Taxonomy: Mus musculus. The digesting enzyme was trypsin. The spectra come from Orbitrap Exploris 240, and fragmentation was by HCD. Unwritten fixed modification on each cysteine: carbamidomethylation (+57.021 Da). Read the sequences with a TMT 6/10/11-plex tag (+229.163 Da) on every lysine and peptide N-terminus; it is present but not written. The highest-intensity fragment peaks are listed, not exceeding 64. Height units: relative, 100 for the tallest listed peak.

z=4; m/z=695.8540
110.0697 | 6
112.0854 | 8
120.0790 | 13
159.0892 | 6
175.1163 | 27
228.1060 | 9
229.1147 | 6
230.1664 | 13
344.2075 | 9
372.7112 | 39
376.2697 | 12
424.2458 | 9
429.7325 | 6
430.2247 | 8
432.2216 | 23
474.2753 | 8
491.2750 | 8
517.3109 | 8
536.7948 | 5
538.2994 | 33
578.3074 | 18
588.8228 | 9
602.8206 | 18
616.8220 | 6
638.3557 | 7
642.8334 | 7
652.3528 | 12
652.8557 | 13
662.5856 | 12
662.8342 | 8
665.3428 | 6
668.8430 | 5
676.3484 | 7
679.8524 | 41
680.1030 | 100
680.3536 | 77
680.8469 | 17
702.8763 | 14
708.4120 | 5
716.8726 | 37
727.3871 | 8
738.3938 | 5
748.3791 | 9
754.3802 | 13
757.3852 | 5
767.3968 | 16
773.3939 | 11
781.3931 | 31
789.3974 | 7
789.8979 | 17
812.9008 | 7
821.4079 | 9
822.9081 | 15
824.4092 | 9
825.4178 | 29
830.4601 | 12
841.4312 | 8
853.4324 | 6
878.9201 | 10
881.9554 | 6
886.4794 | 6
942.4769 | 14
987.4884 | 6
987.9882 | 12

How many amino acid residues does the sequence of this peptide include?
Peptide length = 20 residues.

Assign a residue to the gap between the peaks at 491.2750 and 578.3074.
The gap is 87.0324, which matches serine (S), residue mass 87.0320.

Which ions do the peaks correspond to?
ion	m/z
y1 +R	175.1163
y3 +IW	474.2753
y5++ +NR	372.7112
y6++ +N	429.7325
y8++ +LT	536.7948
b1 +N	344.2075
b2 +F	491.2750
b3 +S	578.3074
b5++ +LR	424.2458
b7++ +ID	538.2994
b8++ +E	602.8206
b9++ +V	652.3528
b10++ +E	716.8726
b11++ +E	781.3931
y5-NH3	727.3871
y6-NH3	841.4312
y7-NH3	942.4769
b5-NH3	830.4601
parent-CH4SO++++	679.8524
imm. R-NH3	112.0854
imm. F	120.0790
imm. W	159.0892
whole tag	230.1664
b9++ iso1	652.8557
parent-CH4SO++++ iso1	680.1030
parent-CH4SO++++ iso2	680.3536

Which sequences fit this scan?
NFSLRIDEVEEM[Oxidation]LTNNRIWR, almost certain

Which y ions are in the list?
y1, y3, y5, y6 and y8.

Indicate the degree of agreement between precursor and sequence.
Error in ppm: -14.7 (calculated m/z 695.8642).

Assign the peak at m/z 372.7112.
At m/z 372.7112: y5++, corresponding to the last 5 residues (NRIWR), charge 2+.

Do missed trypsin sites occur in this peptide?
2 skipped, after R5 and R17.